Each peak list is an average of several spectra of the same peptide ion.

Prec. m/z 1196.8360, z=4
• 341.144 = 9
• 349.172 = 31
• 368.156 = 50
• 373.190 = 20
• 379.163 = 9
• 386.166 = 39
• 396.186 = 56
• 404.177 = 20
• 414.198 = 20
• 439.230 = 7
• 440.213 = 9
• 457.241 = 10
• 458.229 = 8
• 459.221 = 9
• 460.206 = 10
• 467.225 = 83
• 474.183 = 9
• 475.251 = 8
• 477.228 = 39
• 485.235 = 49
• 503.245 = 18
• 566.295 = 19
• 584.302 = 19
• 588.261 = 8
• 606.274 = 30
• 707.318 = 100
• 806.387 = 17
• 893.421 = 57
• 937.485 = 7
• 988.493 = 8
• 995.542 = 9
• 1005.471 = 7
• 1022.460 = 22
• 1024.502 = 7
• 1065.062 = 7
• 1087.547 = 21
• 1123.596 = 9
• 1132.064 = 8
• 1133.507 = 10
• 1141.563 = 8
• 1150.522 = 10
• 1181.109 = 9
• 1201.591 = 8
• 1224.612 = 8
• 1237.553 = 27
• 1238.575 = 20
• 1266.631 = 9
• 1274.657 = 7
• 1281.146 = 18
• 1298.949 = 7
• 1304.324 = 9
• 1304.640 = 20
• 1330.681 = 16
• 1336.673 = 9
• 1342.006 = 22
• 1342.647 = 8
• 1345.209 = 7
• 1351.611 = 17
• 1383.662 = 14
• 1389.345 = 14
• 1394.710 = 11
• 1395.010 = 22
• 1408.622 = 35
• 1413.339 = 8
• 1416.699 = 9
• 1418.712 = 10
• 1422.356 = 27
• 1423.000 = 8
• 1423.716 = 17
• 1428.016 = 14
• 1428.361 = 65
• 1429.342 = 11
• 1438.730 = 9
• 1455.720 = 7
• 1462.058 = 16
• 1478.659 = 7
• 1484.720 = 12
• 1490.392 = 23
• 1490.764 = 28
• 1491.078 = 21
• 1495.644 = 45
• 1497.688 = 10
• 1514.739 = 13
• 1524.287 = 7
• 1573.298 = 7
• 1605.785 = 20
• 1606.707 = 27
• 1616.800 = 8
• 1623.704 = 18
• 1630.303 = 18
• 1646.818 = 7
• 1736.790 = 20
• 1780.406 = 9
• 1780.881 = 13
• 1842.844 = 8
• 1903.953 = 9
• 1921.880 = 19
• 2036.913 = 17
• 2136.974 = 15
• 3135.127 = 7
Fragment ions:
y3 +DSK: 349.172
y4 +Q: 477.228
y5 +E: 606.274
y6 +T: 707.318
y7 +V: 806.387
y8 +S: 893.421
y9 +E: 1022.460
y10 +Q: 1150.522
y11 +S: 1237.553
y12 +N: 1351.611
y13 +G: 1408.622
y14 +S: 1495.644
y15 +Q: 1623.704
y16 +L: 1736.790
y18 +NA: 1921.880
y19 +D: 2036.913
y36 3+: 1395.010
y37 3+ +V: 1428.016
b5: 404.177
b6 +V: 503.245
y4-H2O: 459.221
y4-NH3: 460.206
y5-H2O: 588.261
y10-NH3: 1133.507
b5-H2O: 386.166
b6-H2O: 485.235
b7-H2O: 584.302
b15-H2O: 1605.785
b25-NH3 2+: 1423.716
a6: 475.251
internal-VC[Carbamidomethyl]L: 373.190
internal-DNAL: 414.198
internal-KVDN: 457.241
internal-VTEQ: 458.229
internal-TEQD: 474.183
y11 isotope: 1238.575
y37 3+ isotope: 1428.361
Putative peptide: SGTASVVC[Carbamidomethyl]LLNNFYPREAKVQWKVDNALQSGNSQESVTEQDSK 99%
Monoisotopic mass: 4783.3148 Da
Matched intensity: 51%
Cleavages seen: 19 of 42
Residues the ladder does not order: S1-S5, C8-V24, N26-A27, D41-K43

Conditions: Ions fragmented via HCD.